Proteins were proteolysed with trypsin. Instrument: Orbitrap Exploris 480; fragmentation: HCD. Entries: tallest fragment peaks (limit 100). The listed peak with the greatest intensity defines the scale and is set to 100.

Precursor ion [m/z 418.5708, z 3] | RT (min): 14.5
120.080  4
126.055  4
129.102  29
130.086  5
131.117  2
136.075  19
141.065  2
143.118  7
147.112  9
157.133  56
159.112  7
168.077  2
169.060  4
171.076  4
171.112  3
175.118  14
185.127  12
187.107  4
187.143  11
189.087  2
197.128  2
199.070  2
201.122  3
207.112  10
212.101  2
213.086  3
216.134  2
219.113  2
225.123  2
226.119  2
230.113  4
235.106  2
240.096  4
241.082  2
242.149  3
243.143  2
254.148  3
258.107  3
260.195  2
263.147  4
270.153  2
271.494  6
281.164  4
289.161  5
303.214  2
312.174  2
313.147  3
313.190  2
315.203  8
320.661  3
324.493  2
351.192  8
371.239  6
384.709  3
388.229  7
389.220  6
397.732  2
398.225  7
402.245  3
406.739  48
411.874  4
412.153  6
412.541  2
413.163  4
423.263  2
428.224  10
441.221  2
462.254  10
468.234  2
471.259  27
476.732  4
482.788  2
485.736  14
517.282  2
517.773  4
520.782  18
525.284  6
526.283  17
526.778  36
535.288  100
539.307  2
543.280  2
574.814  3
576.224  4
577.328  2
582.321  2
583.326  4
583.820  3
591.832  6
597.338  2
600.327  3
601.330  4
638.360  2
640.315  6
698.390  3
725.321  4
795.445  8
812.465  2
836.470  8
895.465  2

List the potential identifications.
ALQEPTSRPVR
Probability correct: 0.99

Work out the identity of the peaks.
175.118 → y1
371.239 → y3
812.465 → y7
406.739 → y7^2
471.259 → y8^2
535.288 → y9^2
591.832 → y10^2
185.127 → b2
313.190 → b3
597.338 → y5-NH3
698.390 → y6-NH3
795.445 → y7-NH3
397.732 → y7-H2O^2
398.225 → y7-NH3^2
462.254 → y8-H2O^2
526.283 → y9-H2O^2
526.778 → y9-NH3^2
157.133 → a2
171.076 → int TS-H2O
189.087 → int TS
197.128 → int PV
230.113 → int QE-CO
240.096 → int QE-H2O
242.149 → int LQ
258.107 → int QE
638.360 → int PTSRPV

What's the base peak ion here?
m/z 535.288, ion y9^2, the last 9 residues (QEPTSRPVR), charge 2+.

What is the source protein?
TOG domain-containing protein (gcn-1, B3CJ34), residues 2319 to 2329.